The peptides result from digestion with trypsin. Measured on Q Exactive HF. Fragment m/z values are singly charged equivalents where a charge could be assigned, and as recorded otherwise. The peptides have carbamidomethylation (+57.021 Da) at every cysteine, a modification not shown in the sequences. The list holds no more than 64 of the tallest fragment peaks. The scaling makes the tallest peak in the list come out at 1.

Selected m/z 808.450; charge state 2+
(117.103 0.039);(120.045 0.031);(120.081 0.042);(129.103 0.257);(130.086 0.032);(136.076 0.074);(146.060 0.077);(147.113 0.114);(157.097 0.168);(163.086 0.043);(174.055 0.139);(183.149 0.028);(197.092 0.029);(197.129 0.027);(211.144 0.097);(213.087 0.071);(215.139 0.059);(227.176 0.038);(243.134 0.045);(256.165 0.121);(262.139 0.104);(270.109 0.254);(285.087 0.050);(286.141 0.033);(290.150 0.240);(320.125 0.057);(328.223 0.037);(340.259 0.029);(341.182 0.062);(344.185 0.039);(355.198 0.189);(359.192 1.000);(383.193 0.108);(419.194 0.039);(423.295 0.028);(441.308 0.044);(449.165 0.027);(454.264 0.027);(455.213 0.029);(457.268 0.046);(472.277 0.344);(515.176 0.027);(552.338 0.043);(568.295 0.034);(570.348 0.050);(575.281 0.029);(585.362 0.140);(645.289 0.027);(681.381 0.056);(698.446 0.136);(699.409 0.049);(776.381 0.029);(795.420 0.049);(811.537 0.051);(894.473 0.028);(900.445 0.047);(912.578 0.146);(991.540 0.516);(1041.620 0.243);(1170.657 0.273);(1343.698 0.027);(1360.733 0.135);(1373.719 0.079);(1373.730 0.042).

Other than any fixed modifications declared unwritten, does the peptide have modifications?
Modified: yes (oxidation to kynurenine on W4).

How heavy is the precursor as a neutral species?
Mass (neutral) 1614.885 Da, computed as (m/z − 1.00728) × 2.

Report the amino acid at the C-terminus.
The residue is lysine (K).

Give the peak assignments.
129.10 → a2
130.09 → y1-NH3
147.11 → y1
157.10 → b2
183.15 → internal LP-CO
197.13 → internal TI-H2O
211.14 → internal LP
213.09 → internal PD
215.14 → internal TI
227.18 → internal II
256.17 → b3
262.14 → y2
290.15 → internal VW[+3.9949]
320.13 → internal W[+3.9949]E
328.22 → internal TII
340.26 → internal IIL
341.18 → y3-H2O
359.19 → y3
419.19 → internal VW[+3.9949]E
441.31 → internal TIIL
449.17 → internal W[+3.9949]EE
454.26 → y4-H2O
457.27 → internal ETII
472.28 → y4
575.28 → b5
585.36 → y5
698.45 → y6
811.54 → y7
900.45 → b8-H2O
912.58 → y8
1041.62 → y9
1170.66 → y10
1343.70 → y11-NH3
1360.73 → y11

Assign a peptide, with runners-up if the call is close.
GVVW[+3.9949]EETIILLPDK
Certainty: 0.90
Alternatives: none

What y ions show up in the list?
y1, y2, y3, y4, y5, y6, y7, y8, y9, y10 and y11.